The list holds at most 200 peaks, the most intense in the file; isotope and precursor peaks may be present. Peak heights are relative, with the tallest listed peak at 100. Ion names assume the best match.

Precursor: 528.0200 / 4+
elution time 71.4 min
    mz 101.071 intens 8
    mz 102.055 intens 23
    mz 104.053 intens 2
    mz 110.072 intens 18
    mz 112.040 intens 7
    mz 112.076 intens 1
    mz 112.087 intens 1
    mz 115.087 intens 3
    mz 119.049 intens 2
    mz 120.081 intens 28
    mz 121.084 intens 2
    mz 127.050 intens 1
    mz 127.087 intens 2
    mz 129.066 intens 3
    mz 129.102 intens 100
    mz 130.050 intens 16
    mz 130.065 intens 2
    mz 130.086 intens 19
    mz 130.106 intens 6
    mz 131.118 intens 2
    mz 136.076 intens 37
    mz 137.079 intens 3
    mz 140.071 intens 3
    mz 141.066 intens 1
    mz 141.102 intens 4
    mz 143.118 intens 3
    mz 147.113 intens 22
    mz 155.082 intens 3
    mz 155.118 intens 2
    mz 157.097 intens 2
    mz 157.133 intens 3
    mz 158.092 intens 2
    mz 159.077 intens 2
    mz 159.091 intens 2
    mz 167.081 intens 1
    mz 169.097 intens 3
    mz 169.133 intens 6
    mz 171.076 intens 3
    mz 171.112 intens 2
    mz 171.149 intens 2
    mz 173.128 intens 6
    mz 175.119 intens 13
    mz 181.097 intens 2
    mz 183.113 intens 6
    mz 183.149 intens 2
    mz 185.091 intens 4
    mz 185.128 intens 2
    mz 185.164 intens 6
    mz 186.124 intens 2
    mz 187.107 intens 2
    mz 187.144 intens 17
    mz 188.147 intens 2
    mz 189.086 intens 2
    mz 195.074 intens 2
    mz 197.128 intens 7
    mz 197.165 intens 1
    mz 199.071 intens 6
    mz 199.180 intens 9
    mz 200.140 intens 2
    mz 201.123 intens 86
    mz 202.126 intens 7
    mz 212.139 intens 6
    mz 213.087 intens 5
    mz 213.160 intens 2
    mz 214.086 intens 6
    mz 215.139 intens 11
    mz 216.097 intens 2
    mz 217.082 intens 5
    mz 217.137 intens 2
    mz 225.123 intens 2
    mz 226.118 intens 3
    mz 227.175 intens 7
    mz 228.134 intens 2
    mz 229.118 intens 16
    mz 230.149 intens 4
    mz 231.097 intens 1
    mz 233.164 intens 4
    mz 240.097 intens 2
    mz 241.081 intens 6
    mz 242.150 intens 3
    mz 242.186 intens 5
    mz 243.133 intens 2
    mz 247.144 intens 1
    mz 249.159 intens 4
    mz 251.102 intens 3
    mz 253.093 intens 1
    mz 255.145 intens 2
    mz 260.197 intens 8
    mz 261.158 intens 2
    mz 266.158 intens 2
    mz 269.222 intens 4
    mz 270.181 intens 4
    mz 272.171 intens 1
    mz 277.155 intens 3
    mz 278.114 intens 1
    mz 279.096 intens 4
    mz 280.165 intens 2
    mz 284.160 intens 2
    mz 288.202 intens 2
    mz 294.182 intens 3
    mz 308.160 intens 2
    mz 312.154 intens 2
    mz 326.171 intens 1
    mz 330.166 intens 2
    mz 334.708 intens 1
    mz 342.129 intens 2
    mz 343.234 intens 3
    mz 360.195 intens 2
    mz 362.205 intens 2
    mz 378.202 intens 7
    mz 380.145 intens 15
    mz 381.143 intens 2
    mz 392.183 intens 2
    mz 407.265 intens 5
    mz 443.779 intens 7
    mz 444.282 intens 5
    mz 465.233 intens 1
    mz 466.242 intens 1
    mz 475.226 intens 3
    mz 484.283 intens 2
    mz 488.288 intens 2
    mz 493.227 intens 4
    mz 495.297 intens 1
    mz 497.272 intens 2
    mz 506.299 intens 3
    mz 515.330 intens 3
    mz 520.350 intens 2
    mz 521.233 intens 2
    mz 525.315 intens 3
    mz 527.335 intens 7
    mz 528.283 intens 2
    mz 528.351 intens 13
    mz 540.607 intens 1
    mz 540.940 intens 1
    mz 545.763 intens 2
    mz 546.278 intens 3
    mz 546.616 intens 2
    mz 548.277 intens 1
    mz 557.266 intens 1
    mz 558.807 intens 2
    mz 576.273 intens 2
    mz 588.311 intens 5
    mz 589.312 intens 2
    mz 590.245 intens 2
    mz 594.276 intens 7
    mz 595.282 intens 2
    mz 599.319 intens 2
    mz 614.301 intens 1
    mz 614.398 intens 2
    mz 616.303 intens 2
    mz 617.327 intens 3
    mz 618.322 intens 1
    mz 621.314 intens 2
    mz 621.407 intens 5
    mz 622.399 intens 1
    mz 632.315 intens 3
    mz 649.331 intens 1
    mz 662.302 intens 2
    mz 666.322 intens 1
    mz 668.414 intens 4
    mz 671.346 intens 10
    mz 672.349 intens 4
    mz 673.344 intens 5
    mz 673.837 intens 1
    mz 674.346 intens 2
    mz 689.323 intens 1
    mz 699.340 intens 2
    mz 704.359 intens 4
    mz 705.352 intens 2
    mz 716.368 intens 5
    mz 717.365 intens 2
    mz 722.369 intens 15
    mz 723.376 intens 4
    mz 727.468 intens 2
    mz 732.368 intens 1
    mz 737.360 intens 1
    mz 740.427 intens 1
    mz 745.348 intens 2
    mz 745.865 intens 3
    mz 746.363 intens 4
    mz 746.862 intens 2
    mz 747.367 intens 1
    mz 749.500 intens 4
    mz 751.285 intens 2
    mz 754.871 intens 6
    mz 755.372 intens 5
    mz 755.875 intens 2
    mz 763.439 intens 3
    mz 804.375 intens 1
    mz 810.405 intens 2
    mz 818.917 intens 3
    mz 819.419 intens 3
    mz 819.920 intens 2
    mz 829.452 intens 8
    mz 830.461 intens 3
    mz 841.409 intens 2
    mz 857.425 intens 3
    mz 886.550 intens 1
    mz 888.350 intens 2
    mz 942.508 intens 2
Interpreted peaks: 147.113 y1, 260.197 y2, 407.265 y3, 520.350 y4, 749.500 y6, 886.550 y7, 443.779 y7^2+, 558.807 y9^2+, 673.344 y11^2+, 754.871 y12^2+, 818.917 y13^2+, 546.278 y13^3+, 130.050 b1, 129.102 y1-H2O, 130.086 y1-NH3, 242.186 y2-H2O, 745.865 y12-H2O^2+, 810.405 y13-NH3^2+, 241.081 b2-H2O, 342.129 b3-H2O, 746.363 b6-H2O, 102.055 a1, 231.097 a2, 343.234 internal TIK, 362.205 internal TLF, 506.299 internal TIKY, 521.233 internal KYND, 110.072 imm H, 120.081 imm F, 136.076 imm Y, 121.084 imm F M+1, 137.079 imm Y M+1, 444.282 y7^2+ M+1, 546.616 y13^3+ M+1, 747.367 b6-H2O M+1, 755.372 y12^2+ M+1, 755.875 y12^2+ M+2, 819.419 y13^2+ M+1, 819.920 y13^2+ M+2
Best hit: [Acetyl]-SETIKYNDDDHKTLFLK
Conf.: near certain
Modifications: acetylation on the N-terminus
Intensity explained: 37%
Cleavages seen: 11 of 16
From protein: Zinc finger and BTB domain-containing protein 14 (ZBTB14, O43829)
Position in protein: 8-24
Stretches of unproven order: E2-I4, N7-D8, K12-T13

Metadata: In terms of species, the sample is from Homo sapiens. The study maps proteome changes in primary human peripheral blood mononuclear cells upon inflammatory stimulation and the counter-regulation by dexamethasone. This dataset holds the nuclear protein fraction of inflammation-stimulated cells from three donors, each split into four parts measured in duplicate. Sample conditions: material: peripheral blood mononuclear cells; treatment: inflammatory stimulation; extract: nuclear proteins; method: Q Exactive LC-MS/MS. Precursor fragmentation: HCD.